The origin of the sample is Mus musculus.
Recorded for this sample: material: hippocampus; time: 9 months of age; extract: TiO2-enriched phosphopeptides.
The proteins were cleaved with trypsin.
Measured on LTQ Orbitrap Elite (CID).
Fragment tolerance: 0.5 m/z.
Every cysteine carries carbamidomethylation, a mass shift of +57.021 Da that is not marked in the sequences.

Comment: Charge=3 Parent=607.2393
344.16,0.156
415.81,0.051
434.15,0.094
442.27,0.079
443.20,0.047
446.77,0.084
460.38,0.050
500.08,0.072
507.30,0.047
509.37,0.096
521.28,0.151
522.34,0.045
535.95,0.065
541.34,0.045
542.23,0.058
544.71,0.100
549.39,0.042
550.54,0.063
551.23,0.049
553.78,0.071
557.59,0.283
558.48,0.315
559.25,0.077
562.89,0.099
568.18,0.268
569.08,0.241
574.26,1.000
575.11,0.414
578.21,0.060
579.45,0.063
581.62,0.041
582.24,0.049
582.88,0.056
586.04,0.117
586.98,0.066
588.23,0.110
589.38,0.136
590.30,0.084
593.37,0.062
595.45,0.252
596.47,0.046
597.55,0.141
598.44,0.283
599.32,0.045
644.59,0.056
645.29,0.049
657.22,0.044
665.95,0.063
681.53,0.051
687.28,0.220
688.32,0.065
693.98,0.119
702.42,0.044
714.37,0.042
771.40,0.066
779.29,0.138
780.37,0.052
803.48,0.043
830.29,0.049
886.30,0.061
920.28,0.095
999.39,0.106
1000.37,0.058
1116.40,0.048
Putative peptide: DVEM[+15.9949]GNS[+79.9663]VIEENEMK
Estimated probability: 0.95
Next best: none
Mass error: -5.1 ppm; Explained intensity: 26%; From protein: Excitatory amino acid transporter 1 (Slc1a3, P56564); Location: 506-520; Protein's organism: Mus musculus
Fragment matches:
521.28 → y4
779.29 → y6 +EE
446.77 → y7^2+ +I
803.48 → y13^2+
344.16 → b3 +DVE
586.04 → b10^2+
645.29 → b6-17
830.29 → b8-98
574.26 → p-98^3+
522.34 → y4 isotope
780.37 → y6 isotope